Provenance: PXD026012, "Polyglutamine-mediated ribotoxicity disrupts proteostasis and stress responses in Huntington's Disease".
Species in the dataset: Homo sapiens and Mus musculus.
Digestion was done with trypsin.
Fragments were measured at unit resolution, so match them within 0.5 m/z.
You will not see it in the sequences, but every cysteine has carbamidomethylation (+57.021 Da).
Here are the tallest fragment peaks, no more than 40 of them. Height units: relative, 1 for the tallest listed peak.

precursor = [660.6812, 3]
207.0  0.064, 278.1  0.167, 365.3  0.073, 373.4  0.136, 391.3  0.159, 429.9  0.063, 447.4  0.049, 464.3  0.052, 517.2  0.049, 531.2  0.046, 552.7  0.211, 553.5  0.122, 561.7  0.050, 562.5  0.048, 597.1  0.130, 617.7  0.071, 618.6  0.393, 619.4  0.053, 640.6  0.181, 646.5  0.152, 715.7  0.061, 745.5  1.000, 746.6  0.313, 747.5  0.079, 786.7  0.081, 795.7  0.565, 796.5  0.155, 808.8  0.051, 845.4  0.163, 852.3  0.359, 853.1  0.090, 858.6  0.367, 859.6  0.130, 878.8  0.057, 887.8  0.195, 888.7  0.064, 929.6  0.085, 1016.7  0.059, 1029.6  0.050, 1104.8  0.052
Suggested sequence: (carb)-YAICSALAASALPALVMSK
P(correct): 75%
Neutral mass: 1979.022 Da
Ions assigned:
207.0  0.064 b1, 278.1  0.167 b2, 365.3  0.073 y3, 373.4  0.136 y7^2, 391.3  0.159 b3, 429.9  0.063 y8^2, 447.4  0.049 ?, 464.3  0.052 y4, 517.2  0.049 b10-18^2, 531.2  0.046 ?, 552.7  0.211 b11-18^2, 553.5  0.122 ?, 561.7  0.050 b11^2, 562.5  0.048 ?, 597.1  0.130 ?, 617.7  0.071 ?, 618.6  0.393 b12^2, 619.4  0.053 ?, 640.6  0.181 ?, 646.5  0.152 ?, 715.7  0.061 y15^2, 745.5  1.000 y7, 746.6  0.313 y7 M+1, 747.5  0.079 ?, 786.7  0.081 ?, 795.7  0.565 y16^2, 796.5  0.155 ?, 808.8  0.051 b16^2, 845.4  0.163 ?, 852.3  0.359 y17^2, 853.1  0.090 ?, 858.6  0.367 y8, 859.6  0.130 y8 M+1, 878.8  0.057 ?, 887.8  0.195 y18^2, 888.7  0.064 ?, 929.6  0.085 y9, 1016.7  0.059 y10, 1029.6  0.050 ?, 1104.8  0.052 ?